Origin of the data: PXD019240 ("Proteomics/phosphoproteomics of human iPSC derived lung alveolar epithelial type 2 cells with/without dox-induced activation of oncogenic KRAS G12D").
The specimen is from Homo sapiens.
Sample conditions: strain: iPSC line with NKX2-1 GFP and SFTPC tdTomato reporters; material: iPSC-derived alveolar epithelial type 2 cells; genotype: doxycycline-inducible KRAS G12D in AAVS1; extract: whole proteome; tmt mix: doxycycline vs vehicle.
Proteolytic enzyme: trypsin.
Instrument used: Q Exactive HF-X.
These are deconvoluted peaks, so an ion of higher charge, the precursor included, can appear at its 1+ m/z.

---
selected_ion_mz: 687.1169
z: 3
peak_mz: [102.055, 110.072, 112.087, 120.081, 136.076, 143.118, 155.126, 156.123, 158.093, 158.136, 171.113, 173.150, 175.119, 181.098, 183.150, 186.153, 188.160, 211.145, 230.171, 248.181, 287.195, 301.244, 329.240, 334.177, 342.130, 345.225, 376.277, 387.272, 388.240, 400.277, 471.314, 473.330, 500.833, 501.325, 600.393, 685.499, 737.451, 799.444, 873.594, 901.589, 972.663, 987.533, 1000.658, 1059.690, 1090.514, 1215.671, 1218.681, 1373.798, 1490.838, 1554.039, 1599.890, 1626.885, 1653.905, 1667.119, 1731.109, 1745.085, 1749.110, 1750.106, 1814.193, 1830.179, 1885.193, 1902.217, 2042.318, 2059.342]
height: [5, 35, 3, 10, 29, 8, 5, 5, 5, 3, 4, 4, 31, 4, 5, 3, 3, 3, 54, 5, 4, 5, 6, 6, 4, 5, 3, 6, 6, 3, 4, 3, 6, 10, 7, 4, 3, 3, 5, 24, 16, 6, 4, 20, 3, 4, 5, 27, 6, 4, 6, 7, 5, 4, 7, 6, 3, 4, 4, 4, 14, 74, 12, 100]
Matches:
  (tmt)-VK(tmt)TNVPVK(tmt)LFAR 0.99
Bonds covered: 7 of 11 | Protein match: RNA-binding protein Raly (RALY, Q9UKM9) | Taxon: Homo sapiens | Order taken from the database: K2-N4, P6-K8
Assignments: 2059.342 -> parent+ | 230.171 -> tag ion | 175.119 -> y(1)+ | 901.589 -> b(4)+ | 1059.690 -> y(7)+ | 972.663 -> a(5)+ | 120.081 -> imm F | 1731.109 -> y(11)+ | 329.240 -> b(1)+ | 500.833 -> b(5)++ | 873.594 -> a(4)+ | 301.244 -> a(1)+ | 158.093 -> y(1)-NH3+ | 1667.119 -> b(9)+ | 1814.193 -> b(10)+ | 1554.039 -> b(8)+ | 1000.658 -> b(5)+ | 112.087 -> imm R-NH3